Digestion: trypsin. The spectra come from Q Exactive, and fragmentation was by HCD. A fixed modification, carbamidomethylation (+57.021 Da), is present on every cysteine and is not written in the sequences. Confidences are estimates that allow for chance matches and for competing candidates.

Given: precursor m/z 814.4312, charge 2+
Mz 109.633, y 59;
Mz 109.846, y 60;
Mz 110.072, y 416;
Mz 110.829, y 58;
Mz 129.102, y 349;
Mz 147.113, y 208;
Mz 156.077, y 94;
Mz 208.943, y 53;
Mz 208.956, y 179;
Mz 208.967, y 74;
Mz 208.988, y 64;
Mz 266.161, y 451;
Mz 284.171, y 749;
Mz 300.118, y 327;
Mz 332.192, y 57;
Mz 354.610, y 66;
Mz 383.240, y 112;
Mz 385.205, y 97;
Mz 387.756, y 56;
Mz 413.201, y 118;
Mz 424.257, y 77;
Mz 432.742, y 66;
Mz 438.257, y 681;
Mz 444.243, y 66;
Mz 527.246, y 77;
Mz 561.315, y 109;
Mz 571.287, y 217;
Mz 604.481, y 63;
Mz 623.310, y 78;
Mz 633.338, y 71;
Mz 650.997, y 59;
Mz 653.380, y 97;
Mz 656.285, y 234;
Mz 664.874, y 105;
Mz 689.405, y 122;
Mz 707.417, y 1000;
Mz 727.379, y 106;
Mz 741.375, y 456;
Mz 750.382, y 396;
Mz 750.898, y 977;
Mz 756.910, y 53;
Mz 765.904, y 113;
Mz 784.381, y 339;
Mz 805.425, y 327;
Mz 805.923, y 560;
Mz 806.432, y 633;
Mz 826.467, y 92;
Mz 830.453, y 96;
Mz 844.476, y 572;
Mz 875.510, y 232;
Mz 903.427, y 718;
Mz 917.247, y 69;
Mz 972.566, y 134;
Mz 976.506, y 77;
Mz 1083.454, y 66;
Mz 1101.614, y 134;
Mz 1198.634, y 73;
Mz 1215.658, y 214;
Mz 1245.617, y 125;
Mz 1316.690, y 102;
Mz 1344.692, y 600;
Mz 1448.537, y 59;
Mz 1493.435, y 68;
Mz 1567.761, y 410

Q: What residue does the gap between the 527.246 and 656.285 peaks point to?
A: A residue mass of 129.043, that of glutamate (E), matches the observed gap of 129.039.

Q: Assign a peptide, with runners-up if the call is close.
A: {"PSDLNEKHPNLVHK": 0.99}

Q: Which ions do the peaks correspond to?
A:
110.07  Imm-H
129.10  y1-H2O
147.11  y1
266.16  y2-H2O
284.17  y2
300.12  b3
383.24  y3
385.21  a4
413.20  b4
424.26  int PNLV
527.25  b5
561.32  int PNLVH
623.31  b11++
656.29  b6
664.87  y11++
707.42  y6
741.38  b13++
765.90  y13++
784.38  b7
805.43  parent-H2O++
805.92  parent-NH3++
806.43  parent-NH3++ M+1
844.48  y7
903.43  b8-H2O
972.57  y8
1101.61  y9
1198.63  y10-NH3
1215.66  y10
1245.62  b11
1316.69  a12
1344.69  b12

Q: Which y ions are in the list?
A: y1, y2, y3, y6, y7, y8, y9, y10, y11 and y13.

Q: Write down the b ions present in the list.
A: b3, b4, b5, b6, b7, b11, b12 and b13.

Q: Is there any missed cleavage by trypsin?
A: It contains 1, located after K7.

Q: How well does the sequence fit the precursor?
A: The calculated m/z comes out at 814.4312, for an error of 0.0 ppm.